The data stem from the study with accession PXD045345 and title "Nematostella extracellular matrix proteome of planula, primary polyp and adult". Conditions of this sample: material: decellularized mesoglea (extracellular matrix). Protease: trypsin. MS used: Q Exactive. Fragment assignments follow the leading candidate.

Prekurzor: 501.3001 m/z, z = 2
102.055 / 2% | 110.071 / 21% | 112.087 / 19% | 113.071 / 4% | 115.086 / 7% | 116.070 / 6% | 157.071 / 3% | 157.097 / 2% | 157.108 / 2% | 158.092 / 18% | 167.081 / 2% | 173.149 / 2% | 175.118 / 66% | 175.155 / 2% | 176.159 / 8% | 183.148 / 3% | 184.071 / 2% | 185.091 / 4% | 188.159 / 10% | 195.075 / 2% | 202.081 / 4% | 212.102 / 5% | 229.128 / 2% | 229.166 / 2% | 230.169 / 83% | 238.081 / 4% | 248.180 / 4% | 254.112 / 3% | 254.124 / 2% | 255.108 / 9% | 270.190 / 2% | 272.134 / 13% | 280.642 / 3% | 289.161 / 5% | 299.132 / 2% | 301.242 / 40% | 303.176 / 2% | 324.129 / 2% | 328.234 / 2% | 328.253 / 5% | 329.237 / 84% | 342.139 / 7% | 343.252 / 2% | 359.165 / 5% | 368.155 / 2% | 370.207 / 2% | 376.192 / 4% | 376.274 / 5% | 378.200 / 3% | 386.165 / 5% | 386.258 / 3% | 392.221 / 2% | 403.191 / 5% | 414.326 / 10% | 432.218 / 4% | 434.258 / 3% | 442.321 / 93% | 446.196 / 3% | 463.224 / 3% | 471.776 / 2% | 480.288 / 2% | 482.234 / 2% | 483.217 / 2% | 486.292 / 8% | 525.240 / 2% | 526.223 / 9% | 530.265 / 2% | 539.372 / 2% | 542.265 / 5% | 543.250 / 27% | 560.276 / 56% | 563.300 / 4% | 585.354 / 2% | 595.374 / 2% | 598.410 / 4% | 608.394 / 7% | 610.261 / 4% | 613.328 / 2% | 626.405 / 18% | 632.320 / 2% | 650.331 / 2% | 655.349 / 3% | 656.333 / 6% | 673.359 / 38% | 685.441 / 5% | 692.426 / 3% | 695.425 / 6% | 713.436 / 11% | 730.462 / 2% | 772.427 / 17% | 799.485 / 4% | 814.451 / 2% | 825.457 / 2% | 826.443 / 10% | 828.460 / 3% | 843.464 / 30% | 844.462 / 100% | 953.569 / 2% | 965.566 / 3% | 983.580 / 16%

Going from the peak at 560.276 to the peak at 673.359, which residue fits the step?
Here the gap is 113.083, a match for leucine or isoleucine (L/I) with its residue mass of 113.084.

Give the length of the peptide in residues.
Residues: 7.

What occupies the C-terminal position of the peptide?
Arginine (R)

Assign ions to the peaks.
* 175.12 = y(1)
* 289.16 = y(2)
* 376.19 = y(3)
* 463.22 = y(4)
* 560.28 = y(5)
* 280.64 = y(5)++
* 673.36 = y(6)
* 329.24 = b(1)
* 442.32 = b(2)
* 539.37 = b(3)
* 626.41 = b(4)
* 713.44 = b(5)
* 157.11 = y(1)-H2O
* 158.09 = y(1)-NH3
* 272.13 = y(2)-NH3
* 359.17 = y(3)-NH3
* 446.20 = y(4)-NH3
* 542.27 = y(5)-H2O
* 543.25 = y(5)-NH3
* 655.35 = y(6)-H2O
* 656.33 = y(6)-NH3
* 608.39 = b(4)-H2O
* 695.43 = b(5)-H2O
* 301.24 = a(1)
* 414.33 = a(2)
* 598.41 = a(4)
* 685.44 = a(5)
* 157.10 = PS-CO internal
* 167.08 = PS-H2O internal
* 184.07 = SN-H2O internal
* 185.09 = PS internal
* 202.08 = SN internal
* 386.17 = PSSN internal
* 112.09 = imm R-NH3
* 230.17 = whole tag

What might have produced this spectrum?
[TMT6plex]-VIPSSNR (very high, 99%)

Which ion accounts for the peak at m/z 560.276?
Ion y(5) is the peak at m/z 560.276: the last 5 residues (PSSNR), charge 1+.

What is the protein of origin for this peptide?
Large ribosomal subunit protein uL2 (NEMVEDRAFT_v1g234970, A7S5T9), residues 157 to 163.

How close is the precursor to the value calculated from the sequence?
Using the theoretical m/z of 501.3007, one obtains an error of -1.2 ppm.

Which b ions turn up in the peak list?
b1, b2, b3, b4 and b5.